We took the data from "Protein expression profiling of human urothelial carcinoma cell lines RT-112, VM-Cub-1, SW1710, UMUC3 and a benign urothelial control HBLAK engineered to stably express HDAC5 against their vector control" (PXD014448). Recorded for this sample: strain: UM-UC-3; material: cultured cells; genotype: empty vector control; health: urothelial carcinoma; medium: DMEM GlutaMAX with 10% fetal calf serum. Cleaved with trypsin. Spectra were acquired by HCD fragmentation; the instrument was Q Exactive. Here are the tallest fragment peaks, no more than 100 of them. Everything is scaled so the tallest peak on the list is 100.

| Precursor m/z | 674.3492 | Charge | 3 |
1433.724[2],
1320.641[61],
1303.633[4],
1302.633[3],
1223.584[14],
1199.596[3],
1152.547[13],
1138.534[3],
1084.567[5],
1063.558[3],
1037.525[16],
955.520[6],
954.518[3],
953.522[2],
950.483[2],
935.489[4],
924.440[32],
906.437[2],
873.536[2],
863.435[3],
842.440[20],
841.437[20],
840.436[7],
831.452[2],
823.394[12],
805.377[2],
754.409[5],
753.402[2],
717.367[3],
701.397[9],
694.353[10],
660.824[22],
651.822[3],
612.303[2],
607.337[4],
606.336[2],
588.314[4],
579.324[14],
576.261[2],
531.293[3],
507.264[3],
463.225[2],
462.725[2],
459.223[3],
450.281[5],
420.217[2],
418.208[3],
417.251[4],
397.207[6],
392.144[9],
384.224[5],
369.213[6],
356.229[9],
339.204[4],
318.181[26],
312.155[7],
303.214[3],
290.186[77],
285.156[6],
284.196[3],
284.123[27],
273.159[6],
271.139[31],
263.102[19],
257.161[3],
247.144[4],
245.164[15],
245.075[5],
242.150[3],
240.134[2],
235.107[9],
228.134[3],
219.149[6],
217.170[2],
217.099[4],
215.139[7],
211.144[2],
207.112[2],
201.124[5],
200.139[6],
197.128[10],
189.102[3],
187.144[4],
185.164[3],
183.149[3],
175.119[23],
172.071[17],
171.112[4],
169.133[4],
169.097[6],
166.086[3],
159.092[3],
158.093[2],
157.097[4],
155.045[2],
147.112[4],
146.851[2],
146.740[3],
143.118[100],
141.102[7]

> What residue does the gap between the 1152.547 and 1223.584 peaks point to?
With a residue mass of 71.037, alanine (A) matches the gap of 71.037.

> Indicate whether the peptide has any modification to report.
Yes, record carbamidomethylation on the N-terminus.

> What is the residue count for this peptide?
Residues: 17.

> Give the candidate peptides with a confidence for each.
[Carbamidomethyl]-LFVGNLPADITEDEFKR
Assignment confidence: 90%

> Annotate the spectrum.
mz,ion
175.119,y(1)
303.214,y(2)
450.281,y(3)
579.324,y(4)
694.353,y(5)
823.394,y(6)
924.440,y(7)
462.725,y(7)++
1037.525,y(8)
1152.547,y(9)
1223.584,y(10)
612.303,y(10)++
1320.641,y(11)
660.824,y(11)++
1433.724,y(12)
717.367,y(12)++
171.112,b(1)
318.181,b(2)
417.251,b(3)
588.314,b(5)
701.397,b(6)
158.093,y(1)-NH3
805.377,y(6)-H2O
906.437,y(7)-H2O
1302.633,y(11)-H2O
651.822,y(11)-H2O++
143.118,a(1)
290.186,a(2)
141.102,int(PA-CO)
157.097,int(VG)
169.097,int(PA)
172.071,int(GN)
183.149,int(LP-CO)
187.144,int(IT-CO)
197.128,int(IT-H2O)
200.139,int(NL-CO)
211.144,int(LP)
215.139,int(IT)
219.149,int(FV-CO)
228.134,int(NL)
245.075,int(ED)
247.144,int(FV)
271.139,int(VGN)
284.123,int(PAD)
285.156,int(GNL)
384.224,int(VGNL)
392.144,int(DEF)
397.207,int(LPAD)
418.208,int(FVGN)
463.225,y(7)++ M+1
1303.633,y(11)-H2O M+1

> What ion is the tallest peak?
Identity of m/z 143.118: a(1) - the first residue (L), charge 1+, minus CO.

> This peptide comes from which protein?
Splicing factor, proline- and glutamine-rich (SFPQ, P23246), residues 299 to 315.

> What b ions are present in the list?
b1, b2, b3, b5 and b6.

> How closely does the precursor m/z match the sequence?
m/z (calc) = 674.3495; error = -0.4 ppm.